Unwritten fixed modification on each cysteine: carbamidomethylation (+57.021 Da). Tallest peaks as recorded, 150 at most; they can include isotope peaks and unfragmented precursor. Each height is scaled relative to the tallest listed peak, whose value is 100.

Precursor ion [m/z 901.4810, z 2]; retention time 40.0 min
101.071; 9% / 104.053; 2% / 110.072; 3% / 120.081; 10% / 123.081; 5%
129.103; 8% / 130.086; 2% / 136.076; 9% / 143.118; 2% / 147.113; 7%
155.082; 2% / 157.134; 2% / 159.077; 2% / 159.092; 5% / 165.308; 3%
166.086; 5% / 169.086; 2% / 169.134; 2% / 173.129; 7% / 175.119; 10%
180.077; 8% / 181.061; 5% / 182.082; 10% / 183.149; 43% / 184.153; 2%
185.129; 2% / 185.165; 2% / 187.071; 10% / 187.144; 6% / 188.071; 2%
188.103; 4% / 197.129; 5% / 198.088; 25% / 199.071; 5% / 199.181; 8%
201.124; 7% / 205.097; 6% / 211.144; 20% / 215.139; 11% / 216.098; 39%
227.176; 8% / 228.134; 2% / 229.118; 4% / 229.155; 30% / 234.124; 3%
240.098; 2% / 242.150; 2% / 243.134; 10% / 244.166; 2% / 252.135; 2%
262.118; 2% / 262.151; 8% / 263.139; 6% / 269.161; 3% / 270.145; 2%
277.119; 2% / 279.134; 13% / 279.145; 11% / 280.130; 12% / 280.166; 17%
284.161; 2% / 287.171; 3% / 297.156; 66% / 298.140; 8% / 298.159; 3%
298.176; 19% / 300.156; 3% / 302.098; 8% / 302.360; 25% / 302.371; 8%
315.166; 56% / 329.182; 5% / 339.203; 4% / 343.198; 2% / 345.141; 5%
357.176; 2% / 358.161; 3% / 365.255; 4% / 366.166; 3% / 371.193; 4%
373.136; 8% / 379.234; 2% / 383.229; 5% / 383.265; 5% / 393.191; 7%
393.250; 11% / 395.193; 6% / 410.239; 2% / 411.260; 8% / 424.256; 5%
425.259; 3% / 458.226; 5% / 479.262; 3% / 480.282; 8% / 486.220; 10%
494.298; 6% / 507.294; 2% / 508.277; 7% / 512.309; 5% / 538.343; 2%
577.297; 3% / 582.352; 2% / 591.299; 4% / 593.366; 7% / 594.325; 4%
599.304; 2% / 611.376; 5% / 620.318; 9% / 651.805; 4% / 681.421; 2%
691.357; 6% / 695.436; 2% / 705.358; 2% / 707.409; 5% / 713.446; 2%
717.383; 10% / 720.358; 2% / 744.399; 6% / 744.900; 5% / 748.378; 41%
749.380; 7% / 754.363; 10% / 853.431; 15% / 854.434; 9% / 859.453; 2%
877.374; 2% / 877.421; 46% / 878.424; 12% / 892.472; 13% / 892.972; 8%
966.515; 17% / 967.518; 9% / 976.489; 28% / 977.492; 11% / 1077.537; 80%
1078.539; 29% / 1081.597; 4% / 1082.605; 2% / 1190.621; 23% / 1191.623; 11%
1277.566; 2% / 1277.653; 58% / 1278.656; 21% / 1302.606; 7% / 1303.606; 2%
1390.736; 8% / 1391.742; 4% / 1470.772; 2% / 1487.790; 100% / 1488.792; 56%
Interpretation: QSVPISITVEGANIMSR
Confidence: almost certain
Modified residues: none; Calculated mass: 1800.9404 Da; Error: +3.9 ppm; Share of listed intensity explained: 68%; Backbone bonds with an ion: 14 of 16; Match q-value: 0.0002; Neutral mass: 1800.947 Da; Cleavage: one end was not made by the enzyme; Order taken from the database: Q1-S2, N13-I14
Peaks accounted for: 101.071 [a1], 104.053 [immonium M], 159.077 [EG-CO internal], 169.134 [VP-CO internal], 173.129 [IS-CO internal], 175.119 [y1], 183.149 [PI-CO internal], 184.153 [PI-CO internal isotope], 187.071 [EG internal], 187.144 [IT-CO internal], 188.103 [a2], 197.129 [VP internal], 198.088 [b2-H2O], 199.071 [b2-NH3], 201.124 [IS internal], 211.144 [PI internal], 215.139 [IT internal], 216.098 [b2], 228.134 [NI internal], 229.118 [VE internal], 262.151 [y2], 280.166 [PIS-H2O internal], 284.161 [SVP internal], 287.171 [a3], 297.156 [b3-H2O], 298.140 [b3-NH3], 298.159 [b3-H2O isotope], 298.176 [PIS internal], 315.166 [b3], 357.176 [VEGA internal], 393.191 [y3], 395.193 [b4-NH3], 411.260 [PISI internal], 507.294 [b5-H2O], 508.277 [b5-NH3], 512.309 [PISIT internal], 594.325 [b6-H2O], 611.376 [PISITV internal], 620.318 [y5], 691.357 [y6], 707.409 [b7-H2O], 744.399 [y14^2+], 744.900 [y14^2+ isotope], 748.378 [y7], 749.380 [y7 isotope], 877.421 [y8], 878.424 [y8 isotope], 892.472 [precursor-H2O^2+], 892.972 [precursor-H2O^2+ isotope], 976.489 [y9], 977.492 [y9 isotope], 1077.537 [y10], 1078.539 [y10 isotope], 1190.621 [y11], 1191.623 [y11 isotope], 1277.653 [y12], 1278.656 [y12 isotope], 1390.736 [y13], 1391.742 [y13 isotope], 1470.772 [y14-NH3], 1487.790 [y14], 1488.792 [y14 isotope]

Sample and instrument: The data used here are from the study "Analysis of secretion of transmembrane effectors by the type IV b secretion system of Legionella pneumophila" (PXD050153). The sample analysed here came from Legionella pneumophila. Protein cleavage by trypsin. Fragmentation was carried out by HCD, with Q Exactive as the instrument.